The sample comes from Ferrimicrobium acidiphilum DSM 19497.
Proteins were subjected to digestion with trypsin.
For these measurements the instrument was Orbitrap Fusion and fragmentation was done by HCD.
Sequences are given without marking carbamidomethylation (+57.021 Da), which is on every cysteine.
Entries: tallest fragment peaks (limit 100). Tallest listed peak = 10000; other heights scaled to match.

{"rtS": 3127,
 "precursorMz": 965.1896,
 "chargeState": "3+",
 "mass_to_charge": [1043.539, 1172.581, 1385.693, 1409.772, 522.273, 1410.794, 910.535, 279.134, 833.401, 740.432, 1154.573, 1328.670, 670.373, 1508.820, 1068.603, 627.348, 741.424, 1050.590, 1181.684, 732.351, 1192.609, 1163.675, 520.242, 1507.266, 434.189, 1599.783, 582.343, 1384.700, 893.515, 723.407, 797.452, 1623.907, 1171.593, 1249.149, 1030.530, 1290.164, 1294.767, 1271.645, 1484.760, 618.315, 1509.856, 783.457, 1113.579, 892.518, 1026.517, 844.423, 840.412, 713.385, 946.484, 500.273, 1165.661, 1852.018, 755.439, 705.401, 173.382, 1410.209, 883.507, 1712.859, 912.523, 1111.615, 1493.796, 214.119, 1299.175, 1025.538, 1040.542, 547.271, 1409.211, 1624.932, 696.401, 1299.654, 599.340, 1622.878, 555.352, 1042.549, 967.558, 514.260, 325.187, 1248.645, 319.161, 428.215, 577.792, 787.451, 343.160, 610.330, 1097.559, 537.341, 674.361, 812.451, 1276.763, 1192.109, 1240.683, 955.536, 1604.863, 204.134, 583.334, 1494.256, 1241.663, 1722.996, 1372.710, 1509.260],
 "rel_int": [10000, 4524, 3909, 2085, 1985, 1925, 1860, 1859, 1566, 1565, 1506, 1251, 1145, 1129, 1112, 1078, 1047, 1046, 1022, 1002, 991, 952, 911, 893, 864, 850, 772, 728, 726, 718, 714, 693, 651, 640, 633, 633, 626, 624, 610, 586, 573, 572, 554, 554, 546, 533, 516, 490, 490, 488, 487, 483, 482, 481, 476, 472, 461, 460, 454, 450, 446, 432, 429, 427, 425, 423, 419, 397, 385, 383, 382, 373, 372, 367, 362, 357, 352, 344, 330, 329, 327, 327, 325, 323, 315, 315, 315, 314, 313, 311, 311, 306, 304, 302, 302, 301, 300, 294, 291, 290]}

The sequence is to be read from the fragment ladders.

The precursor, m/z 965.1896 with charge state 3+, has neutral mass 2892.547 Da.

Starting from water plus a proton (19.018), the y series reads from the C-terminus:
y2 204.134: +185.116 = a gap consistent with G + K
y3 319.161: +115.027 = D
y4 434.189: +115.028 = maybe D
y5 547.271: +113.082 = L/I
y6 618.315: +71.044 = A
y7 732.351: +114.036 = N
y8 833.401: +101.050 = T
y9 946.484: +113.083 = L/I
y10 1043.539: +97.055 = P
y11 1172.581: +129.042 = maybe E
y12 1271.645: +99.064 = V
y13 1328.670: +57.025 = G
y14 1385.693: +57.023 = G
y15 1484.760: +99.067 = V
y16 1599.783: +115.023 = D
y17 1712.859: +113.076 = L/I
End of the y ladder to MH+: 1180.70 = a gap, left open

b series, read from the N-terminus, beginning at a proton (1.007):
b? 514.260: +513.253 = a gap, left open
b? 627.348: +113.088 = L/I
b? 740.432: +113.084 = L/I
b? 797.452: +57.020 = G
b? 910.535: +113.083 = L/I
b? 967.558: +57.023 = G
b? 1068.603: +101.045 = T
b? 1181.684: +113.081 = L/I
b? 1294.767: +113.083 = L/I

Result: <gap 513.253>LLGLGTLLDVGGV<gap 129.042>PLTNAL<gap 115.028>D<gap 185.116>, incomplete where a mass is shown. L stands for leucine or isoleucine, which have the same mass.

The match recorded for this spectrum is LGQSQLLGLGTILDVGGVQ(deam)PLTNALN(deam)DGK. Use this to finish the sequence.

513.253: LGQSQ, 513.255 by calculation
129.042: Q(deam), 129.043 by calculation
115.028: N(deam), 115.027 by calculation
185.116: GK, 185.116 by calculation
Its calculated mass is 2892.544 Da, and the precursor gives 2892.547.

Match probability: 0.98
Peak identities: [(1043.539, "y10"), (1172.581, "y11"), (1385.693, "y14"), (522.273, "y10++"), (910.535, "b9"), (833.401, "y8"), (740.432, "b7"), (1154.573, "y11-H2O"), (1328.670, "y13"), (1068.603, "b11"), (627.348, "b6"), (1050.590, "b11-H2O"), (1181.684, "b12"), (732.351, "y7"), (1163.675, "b12-H2O"), (434.189, "y4"), (1599.783, "y16"), (893.515, "b9-NH3"), (723.407, "b7-NH3"), (797.452, "b8"), (1294.767, "b13"), (1271.645, "y12"), (1484.760, "y15"), (618.315, "y6"), (892.518, "b9-H2O"), (1026.517, "y10-NH3"), (946.484, "y9"), (1712.859, "y17"), (214.119, "int VGG"), (1025.538, "y10-H2O"), (1040.542, "y21-NH3++"), (547.271, "y5"), (967.558, "b10"), (514.260, "b5"), (319.161, "y3"), (577.792, "y11-H2O++"), (343.160, "int GGVQ(deam)"), (1276.763, "b13-H2O"), (204.134, "y2")]